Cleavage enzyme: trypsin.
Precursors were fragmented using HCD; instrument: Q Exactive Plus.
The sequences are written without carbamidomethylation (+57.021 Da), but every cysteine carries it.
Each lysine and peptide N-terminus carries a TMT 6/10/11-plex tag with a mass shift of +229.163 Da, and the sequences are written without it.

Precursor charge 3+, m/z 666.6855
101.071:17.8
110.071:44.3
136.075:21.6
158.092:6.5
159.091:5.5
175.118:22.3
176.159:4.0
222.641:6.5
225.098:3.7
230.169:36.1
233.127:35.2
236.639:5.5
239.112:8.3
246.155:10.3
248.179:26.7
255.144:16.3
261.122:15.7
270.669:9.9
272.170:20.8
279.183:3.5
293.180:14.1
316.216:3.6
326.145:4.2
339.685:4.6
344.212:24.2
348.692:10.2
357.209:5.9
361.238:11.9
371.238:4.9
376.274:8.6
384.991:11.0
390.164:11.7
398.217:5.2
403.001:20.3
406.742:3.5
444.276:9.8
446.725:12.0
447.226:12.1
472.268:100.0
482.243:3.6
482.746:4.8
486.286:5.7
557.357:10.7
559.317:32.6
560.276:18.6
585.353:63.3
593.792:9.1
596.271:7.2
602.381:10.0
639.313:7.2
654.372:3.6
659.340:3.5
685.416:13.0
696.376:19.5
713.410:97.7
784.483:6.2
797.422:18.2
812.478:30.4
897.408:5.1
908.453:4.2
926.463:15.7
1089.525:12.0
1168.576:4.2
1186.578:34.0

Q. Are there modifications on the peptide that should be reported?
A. No modifications to list.

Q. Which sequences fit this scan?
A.
  NQLQVPYETHSTVPR, very likely, 90%

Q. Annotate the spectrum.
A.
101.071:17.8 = immonium Q
110.071:44.3 = immonium H
136.075:21.6 = immonium Y
158.092:6.5 = y1-NH3
159.091:5.5 = none
175.118:22.3 = y1
176.159:4.0 = none
222.641:6.5 = none
225.098:3.7 = HS internal
230.169:36.1 = cleaved tag
233.127:35.2 = PY-CO internal
236.639:5.5 = none
239.112:8.3 = TH internal
246.155:10.3 = none
248.179:26.7 = none
255.144:16.3 = y2-NH3
261.122:15.7 = PY internal
270.669:9.9 = none
272.170:20.8 = y2
279.183:3.5 = none
293.180:14.1 = none
316.216:3.6 = a1
326.145:4.2 = THS internal
339.685:4.6 = y6-H2O^2+
344.212:24.2 = b1
348.692:10.2 = y6^2+
357.209:5.9 = none
361.238:11.9 = none
371.238:4.9 = y3
376.274:8.6 = none
384.991:11.0 = none
390.164:11.7 = PYE internal
398.217:5.2 = none
403.001:20.3 = none
406.742:3.5 = none
444.276:9.8 = a2
446.725:12.0 = none
447.226:12.1 = none
472.268:100.0 = b2
482.243:3.6 = none
482.746:4.8 = none
486.286:5.7 = none
557.357:10.7 = a3
559.317:32.6 = y5
560.276:18.6 = none
585.353:63.3 = b3
593.792:9.1 = y10^2+
596.271:7.2 = none
602.381:10.0 = none
639.313:7.2 = none
654.372:3.6 = none
659.340:3.5 = none
685.416:13.0 = a4
696.376:19.5 = y6
713.410:97.7 = b4
784.483:6.2 = a5
797.422:18.2 = y7
812.478:30.4 = b5
897.408:5.1 = none
908.453:4.2 = y8-H2O
926.463:15.7 = y8
1089.525:12.0 = y9
1168.576:4.2 = y10-H2O
1186.578:34.0 = y10